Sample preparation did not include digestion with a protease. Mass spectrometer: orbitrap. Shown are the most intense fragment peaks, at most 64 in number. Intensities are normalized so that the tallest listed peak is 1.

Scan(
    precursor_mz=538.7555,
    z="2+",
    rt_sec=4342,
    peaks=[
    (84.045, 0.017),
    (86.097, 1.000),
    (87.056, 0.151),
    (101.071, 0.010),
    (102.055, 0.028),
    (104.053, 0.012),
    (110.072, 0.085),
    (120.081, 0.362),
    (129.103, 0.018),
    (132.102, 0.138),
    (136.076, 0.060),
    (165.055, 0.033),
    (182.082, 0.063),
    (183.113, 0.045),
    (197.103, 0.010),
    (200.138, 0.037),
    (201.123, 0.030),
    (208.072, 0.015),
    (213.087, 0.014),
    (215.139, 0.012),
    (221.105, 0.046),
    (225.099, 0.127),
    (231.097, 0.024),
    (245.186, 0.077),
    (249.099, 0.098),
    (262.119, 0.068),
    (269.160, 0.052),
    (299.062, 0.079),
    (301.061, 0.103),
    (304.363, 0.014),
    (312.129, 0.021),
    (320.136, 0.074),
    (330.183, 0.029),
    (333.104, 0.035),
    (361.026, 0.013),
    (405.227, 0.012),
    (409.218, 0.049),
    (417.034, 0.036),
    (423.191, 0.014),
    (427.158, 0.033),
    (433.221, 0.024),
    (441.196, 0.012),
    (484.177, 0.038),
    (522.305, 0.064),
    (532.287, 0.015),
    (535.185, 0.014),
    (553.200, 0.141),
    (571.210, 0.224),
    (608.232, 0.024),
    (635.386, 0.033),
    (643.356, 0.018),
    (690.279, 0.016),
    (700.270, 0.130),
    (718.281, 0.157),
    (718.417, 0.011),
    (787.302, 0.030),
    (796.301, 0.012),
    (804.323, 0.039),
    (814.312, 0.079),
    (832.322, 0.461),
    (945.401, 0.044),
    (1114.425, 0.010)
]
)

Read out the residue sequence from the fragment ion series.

A neutral mass of 1075.496 Da follows from the precursor at m/z 538.7555 with charge 2+.

The b series goes from the N-terminus, and its starting value is a proton (1.007):
b2 225.099: +224.092 = a gap that may be H + S (this step gives no order)
b3 312.129: +87.030 = S
b4 427.158: +115.029 = D
b5 484.177: +57.019 = G
b6 571.210: +87.033 = S
b7 718.281: +147.071 = F
b8 832.322: +114.041 = N
b9 945.401: +113.079 = L/I
From the end of the b ladder to the whole peptide (MH+, less water): 113.09 = L/I

What the steps support is [gap 224.092]SDGSFNLL; they leave the rest open. Mass does not tell L from I, so L stands for either.

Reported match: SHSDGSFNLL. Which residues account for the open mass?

224.092 = SH (calculated 224.091)
Whole peptide: calculated 1075.493 Da, measured 1075.496.

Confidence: very strong, 99%
What each peak is: immonium L/I (86.097); immonium N (87.056); immonium H (110.072); immonium F (120.081); y1 (132.102); a2 (197.103); b2 (225.099); y2 (245.186); int FN (262.119); b3 (312.129); b4 (427.158); b5 (484.177); b6-18 (553.200); b6 (571.210); b7-18 (700.270); b7 (718.281); a8 (804.323); b8-18 (814.312); b8 (832.322); b9 (945.401)